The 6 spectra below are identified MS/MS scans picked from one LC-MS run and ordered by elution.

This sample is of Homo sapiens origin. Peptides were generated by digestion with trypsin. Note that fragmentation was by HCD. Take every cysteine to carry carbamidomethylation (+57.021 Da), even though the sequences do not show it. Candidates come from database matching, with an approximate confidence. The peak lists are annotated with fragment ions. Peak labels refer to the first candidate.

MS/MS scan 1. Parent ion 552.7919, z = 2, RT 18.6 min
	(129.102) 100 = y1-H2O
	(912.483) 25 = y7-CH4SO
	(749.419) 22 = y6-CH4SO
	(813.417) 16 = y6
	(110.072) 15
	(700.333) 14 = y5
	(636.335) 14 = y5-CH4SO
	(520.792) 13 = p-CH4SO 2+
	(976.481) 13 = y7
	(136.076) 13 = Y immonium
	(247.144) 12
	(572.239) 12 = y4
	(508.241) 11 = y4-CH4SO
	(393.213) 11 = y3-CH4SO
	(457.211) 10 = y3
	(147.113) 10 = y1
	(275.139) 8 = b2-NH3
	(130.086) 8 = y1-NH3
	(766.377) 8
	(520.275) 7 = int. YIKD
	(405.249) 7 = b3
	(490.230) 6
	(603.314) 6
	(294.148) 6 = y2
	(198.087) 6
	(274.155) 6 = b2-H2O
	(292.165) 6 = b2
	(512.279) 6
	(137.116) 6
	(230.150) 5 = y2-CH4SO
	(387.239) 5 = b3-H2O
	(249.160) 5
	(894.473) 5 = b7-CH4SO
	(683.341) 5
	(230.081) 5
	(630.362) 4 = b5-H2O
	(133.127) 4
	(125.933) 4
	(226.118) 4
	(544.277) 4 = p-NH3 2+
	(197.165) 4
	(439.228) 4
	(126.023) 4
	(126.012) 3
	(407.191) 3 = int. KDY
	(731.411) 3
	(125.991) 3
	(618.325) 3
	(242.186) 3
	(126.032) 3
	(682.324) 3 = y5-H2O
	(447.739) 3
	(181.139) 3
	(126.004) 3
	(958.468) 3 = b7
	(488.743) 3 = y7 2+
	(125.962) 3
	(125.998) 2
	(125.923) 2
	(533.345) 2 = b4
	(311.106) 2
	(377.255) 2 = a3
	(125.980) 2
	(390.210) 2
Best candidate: KYIKDYM(ox)K [99%]
Calculated monoisotopic mass: 1103.5685 Da

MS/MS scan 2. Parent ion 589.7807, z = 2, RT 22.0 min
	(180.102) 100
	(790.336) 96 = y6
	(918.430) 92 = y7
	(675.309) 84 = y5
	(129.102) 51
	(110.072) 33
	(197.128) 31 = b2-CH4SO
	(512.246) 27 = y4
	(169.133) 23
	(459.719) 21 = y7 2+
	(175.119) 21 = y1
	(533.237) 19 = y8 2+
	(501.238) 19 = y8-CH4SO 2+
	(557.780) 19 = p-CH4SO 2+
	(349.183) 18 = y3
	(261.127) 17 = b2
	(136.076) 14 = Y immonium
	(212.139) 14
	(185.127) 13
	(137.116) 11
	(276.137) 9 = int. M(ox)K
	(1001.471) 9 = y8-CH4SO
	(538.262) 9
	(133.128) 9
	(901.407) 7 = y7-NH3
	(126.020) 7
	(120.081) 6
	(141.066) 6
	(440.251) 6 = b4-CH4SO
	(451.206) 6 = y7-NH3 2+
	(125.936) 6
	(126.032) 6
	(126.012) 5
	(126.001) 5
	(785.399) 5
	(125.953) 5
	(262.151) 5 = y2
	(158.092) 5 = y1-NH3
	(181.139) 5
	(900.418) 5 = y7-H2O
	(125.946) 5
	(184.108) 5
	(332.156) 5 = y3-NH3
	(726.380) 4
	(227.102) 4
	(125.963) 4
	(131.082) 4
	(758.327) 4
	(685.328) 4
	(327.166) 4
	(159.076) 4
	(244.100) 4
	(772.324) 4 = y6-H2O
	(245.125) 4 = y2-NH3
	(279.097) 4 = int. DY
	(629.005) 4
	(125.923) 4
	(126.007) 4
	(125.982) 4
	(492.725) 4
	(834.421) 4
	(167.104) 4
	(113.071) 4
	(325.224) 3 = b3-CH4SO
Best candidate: LM(ox)KDYYSSR [99%]
Calculated monoisotopic mass: 1177.5438 Da; Protein: Protein CMSS1 (CMSS1, Q9BQ75)

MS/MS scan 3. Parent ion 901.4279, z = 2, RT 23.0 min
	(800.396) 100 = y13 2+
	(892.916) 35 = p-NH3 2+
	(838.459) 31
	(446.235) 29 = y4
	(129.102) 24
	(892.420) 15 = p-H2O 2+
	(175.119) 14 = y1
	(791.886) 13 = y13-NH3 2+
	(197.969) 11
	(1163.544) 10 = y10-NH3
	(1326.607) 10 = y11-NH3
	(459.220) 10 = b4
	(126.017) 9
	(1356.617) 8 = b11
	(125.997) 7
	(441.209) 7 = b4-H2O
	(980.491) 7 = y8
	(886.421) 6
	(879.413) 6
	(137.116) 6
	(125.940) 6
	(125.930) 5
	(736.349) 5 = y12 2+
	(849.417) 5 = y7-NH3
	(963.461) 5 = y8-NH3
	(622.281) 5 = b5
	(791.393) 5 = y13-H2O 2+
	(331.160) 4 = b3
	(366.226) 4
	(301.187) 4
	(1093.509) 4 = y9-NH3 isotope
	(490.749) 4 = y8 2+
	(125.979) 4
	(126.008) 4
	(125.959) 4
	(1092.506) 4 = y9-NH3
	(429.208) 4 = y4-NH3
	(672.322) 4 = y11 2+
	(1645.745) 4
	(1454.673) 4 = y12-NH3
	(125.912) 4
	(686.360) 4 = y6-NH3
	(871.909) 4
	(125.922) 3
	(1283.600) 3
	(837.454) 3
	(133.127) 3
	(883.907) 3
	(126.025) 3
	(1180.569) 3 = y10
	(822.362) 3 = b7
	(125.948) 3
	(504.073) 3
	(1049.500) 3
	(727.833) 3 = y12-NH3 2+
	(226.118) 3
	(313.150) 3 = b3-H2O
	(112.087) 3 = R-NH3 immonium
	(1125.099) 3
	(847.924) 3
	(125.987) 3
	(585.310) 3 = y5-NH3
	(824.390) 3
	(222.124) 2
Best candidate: SDKQYAENYTRPSSR [99%]
Calculated monoisotopic mass: 1800.8391 Da; Protein: Leucine-rich repeat flightless-interacting protein 2 (LRRFIP2, Q9Y608)

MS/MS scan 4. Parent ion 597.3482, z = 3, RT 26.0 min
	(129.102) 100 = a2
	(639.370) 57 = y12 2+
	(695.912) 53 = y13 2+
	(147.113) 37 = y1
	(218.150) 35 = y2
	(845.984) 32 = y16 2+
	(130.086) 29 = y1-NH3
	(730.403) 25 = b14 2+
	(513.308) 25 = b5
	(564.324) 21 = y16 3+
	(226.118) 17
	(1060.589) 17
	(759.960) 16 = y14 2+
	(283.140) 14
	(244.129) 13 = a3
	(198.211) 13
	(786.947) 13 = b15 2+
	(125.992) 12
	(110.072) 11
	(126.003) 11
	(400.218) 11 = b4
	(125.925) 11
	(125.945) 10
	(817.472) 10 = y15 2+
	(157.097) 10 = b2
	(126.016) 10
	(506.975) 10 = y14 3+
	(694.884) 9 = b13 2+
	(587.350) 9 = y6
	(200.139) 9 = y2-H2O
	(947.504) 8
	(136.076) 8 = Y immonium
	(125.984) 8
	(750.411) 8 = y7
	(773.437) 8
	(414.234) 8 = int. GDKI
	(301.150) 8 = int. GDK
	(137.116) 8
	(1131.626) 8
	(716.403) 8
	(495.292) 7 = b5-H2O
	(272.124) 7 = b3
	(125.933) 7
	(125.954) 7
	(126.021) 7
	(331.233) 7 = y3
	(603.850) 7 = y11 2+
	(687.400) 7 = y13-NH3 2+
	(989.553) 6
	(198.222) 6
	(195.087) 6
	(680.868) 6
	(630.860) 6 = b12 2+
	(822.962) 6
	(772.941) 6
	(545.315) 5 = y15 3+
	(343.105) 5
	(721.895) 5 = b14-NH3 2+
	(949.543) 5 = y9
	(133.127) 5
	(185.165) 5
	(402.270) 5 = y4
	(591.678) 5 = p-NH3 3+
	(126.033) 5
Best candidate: VGDKIATRKAYGQALAK [99%]
Calculated monoisotopic mass: 1789.0210 Da; Protein: Transketolase (TKT, P29401)

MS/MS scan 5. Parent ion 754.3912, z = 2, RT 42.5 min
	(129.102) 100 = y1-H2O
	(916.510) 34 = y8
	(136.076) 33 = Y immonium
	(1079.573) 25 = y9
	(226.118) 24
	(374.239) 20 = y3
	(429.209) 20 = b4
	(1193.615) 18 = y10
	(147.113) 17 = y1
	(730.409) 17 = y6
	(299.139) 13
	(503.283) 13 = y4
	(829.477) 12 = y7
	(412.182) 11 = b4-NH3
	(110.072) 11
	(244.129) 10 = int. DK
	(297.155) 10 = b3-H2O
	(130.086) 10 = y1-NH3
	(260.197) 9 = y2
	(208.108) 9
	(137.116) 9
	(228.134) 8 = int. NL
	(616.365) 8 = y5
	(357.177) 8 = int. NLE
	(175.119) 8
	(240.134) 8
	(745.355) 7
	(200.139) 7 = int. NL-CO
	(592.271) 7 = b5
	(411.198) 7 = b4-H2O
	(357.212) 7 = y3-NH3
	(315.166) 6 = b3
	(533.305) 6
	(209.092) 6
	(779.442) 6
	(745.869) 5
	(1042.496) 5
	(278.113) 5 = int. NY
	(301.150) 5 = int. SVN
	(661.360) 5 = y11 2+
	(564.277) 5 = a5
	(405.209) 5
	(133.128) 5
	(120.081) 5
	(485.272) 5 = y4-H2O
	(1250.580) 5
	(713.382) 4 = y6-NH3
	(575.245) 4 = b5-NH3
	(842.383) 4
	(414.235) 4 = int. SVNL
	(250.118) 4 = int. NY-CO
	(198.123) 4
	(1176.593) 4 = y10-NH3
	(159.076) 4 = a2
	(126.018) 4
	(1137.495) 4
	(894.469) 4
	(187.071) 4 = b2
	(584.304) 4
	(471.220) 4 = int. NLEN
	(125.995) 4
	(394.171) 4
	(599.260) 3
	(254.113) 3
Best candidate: ADKNYSVNLENLK [99%]
Calculated monoisotopic mass: 1506.7678 Da; Protein: Protein zwilch homolog (ZWILCH, Q9H900)

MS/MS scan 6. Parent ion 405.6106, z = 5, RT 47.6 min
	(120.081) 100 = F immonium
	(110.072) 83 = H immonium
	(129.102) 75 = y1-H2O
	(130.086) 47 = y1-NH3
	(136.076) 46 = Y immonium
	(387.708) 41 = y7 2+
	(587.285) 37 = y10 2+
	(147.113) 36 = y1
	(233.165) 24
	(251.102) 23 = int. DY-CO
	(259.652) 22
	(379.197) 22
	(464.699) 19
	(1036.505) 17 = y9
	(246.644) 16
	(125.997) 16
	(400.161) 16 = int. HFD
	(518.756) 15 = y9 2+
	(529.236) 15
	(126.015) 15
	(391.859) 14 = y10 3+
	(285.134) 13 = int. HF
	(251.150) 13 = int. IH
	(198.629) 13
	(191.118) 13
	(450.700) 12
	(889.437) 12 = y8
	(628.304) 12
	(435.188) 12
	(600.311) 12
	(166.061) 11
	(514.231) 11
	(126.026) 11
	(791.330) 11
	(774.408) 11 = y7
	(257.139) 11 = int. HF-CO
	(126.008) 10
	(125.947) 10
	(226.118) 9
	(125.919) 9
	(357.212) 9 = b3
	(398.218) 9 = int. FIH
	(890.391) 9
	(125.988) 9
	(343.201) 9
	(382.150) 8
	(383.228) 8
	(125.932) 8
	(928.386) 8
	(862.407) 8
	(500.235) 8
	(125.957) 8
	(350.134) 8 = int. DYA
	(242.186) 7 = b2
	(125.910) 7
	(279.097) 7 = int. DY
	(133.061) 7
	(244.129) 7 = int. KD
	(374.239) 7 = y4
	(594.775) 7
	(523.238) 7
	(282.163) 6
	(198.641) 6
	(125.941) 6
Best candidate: LKDYAFIHFDERDGAVK [99%]
Calculated monoisotopic mass: 2023.0163 Da; Protein: Heterogeneous nuclear ribonucleoprotein Q (SYNCRIP, O60506)